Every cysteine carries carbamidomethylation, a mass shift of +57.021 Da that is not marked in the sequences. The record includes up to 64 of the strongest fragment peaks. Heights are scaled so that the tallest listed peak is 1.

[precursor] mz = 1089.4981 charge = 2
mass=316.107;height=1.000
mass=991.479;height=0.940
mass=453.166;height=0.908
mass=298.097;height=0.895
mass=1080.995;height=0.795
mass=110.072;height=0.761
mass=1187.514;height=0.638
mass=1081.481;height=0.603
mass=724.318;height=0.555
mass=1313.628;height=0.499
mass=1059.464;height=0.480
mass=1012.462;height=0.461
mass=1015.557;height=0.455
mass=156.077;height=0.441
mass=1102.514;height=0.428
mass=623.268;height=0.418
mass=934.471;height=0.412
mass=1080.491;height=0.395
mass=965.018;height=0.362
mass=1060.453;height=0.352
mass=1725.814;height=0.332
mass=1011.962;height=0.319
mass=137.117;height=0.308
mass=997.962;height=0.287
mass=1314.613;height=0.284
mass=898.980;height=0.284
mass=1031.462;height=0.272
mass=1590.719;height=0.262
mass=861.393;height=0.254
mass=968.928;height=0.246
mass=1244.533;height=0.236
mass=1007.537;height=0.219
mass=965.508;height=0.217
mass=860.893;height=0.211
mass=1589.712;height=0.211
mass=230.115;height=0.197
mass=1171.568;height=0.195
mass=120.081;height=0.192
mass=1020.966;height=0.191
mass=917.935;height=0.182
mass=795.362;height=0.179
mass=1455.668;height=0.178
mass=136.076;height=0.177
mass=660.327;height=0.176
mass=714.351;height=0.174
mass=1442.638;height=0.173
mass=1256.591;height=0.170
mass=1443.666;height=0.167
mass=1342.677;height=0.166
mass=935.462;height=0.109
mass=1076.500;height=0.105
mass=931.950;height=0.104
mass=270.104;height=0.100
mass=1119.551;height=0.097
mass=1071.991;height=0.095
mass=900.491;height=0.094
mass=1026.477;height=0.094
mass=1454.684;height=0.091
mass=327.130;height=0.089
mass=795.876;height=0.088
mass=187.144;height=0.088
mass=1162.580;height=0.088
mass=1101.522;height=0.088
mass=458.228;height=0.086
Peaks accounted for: [(156.08, "y1"), (316.11, "y2"), (453.17, "y3"), (623.27, "y5"), (724.32, "y6"), (934.47, "y8"), (991.48, "y9"), (1119.55, "y10"), (1256.59, "y11"), (1313.63, "y12"), (1442.64, "y13"), (1589.71, "y14"), (795.36, "y14^2+"), (860.89, "y15^2+"), (968.93, "y17^2+"), (458.23, "b5"), (1059.46, "b10"), (1187.51, "b11"), (1244.53, "b12"), (1454.68, "b14"), (1725.81, "b17"), (931.95, "b18^2+"), (1011.96, "b19^2+"), (298.10, "y2-H2O"), (1101.52, "y10-H2O"), (1102.51, "y10-NH3"), (1031.46, "a10"), (1080.49, "precursor-H2O^2+"), (1081.00, "precursor-NH3^2+"), (110.07, "immonium H"), (120.08, "immonium F"), (861.39, "y15^2+ isotope"), (1012.46, "b19^2+ isotope"), (1590.72, "y14 isotope")]
ID: AGISEMFEGHQGPITGIHCH
Confidence in the match: secure, 99%
Other possibilities: -
Mods: only the fixed ones
Error: +1.6 ppm
Intensity explained: 69%
Bond coverage: 14 of 19
Species: Homo sapiens

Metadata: Source organism: Homo sapiens. The sample: material: formalin-fixed paraffin-embedded tumor tissue; clinical group: diffuse large B-cell lymphoma; mixed: patient tumor and super-SILAC cell line standard; extract: tryptic peptides, strong anion exchange fractionation. Ions fragmented via HCD.